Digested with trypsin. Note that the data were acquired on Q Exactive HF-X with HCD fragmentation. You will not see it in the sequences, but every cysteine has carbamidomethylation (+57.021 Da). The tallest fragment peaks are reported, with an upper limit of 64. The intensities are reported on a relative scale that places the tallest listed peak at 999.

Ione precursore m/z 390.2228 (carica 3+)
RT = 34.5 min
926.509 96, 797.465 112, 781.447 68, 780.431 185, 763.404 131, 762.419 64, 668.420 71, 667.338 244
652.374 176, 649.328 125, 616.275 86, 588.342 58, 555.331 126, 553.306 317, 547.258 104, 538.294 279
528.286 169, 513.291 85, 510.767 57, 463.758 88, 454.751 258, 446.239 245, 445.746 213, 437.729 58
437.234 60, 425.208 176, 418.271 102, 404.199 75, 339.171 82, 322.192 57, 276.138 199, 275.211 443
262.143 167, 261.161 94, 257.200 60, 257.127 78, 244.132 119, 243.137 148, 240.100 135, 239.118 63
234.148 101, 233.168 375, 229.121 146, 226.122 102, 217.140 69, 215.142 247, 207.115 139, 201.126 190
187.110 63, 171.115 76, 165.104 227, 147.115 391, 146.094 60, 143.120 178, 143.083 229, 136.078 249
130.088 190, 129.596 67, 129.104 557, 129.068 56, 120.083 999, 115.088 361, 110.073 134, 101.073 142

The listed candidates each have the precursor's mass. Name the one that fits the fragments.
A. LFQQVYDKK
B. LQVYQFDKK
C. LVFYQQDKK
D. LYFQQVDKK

Best fit: A
b and y ions with a match: 8 for A, 3 for B, 3 for C and 3 for D.

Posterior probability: 99%
Identified fragments: {"imm Q": 101.073, "imm F": 120.083, "y1-H2O": 129.104, "y2-NH3++": 129.596, "y1-NH3": 130.088, "imm Y": 136.078, "y1": 147.115, "y3-NH3++": 187.110, "a2": 233.168, "DK internal": 244.132, "QQ internal": 257.127, "y2-H2O": 257.200, "b2": 261.161, "y2": 275.211, "FQ internal": 276.138, "FQQ internal": 404.199, "y7-H2O++": 445.746, "y7-NH3++": 446.239, "y7++": 454.751, "y8++": 528.286, "y4": 553.306, "y5": 652.374, "y6-H2O": 762.419, "y6-NH3": 763.404, "y6": 780.431}